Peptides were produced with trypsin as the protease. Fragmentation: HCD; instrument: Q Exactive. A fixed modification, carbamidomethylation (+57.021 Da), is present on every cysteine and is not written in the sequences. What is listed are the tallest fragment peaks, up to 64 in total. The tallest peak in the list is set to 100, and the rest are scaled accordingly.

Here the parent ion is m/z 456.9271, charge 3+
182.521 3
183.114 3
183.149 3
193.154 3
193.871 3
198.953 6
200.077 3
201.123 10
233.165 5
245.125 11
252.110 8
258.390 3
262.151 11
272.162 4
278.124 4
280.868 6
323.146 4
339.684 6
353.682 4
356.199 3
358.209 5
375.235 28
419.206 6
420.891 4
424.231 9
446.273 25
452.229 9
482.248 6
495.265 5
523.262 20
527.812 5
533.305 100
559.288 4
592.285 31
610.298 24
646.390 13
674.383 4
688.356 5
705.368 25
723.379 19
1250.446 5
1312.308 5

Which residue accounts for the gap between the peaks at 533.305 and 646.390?
The observed gap, 113.085, agrees with the residue mass of leucine or isoleucine (L/I), 113.084.

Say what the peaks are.
262.15 -> y2 +SR; 375.24 -> y3 +L; 446.27 -> y4 +A; 533.31 -> y5 +S; 646.39 -> y6 +I; 201.12 -> b2 +SI; 452.23 -> b4 +NH; 523.26 -> b5 +A; 610.30 -> b6 +S; 723.38 -> b7 +L; 245.13 -> y2-NH3; 358.21 -> y3-NH3; 183.11 -> b2-H2O; 592.29 -> b6-H2O; 705.37 -> b7-H2O; 353.68 -> b7-NH3++; 424.23 -> a4; 495.27 -> a5; 252.11 -> int. NH; 272.16 -> int. ASL; 323.15 -> int. NHA

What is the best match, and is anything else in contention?
SINHASLISALSR
Confidence: confident
Other possibilities: none close

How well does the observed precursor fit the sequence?
Calculated m/z: 456.9246; error: +5.4 ppm.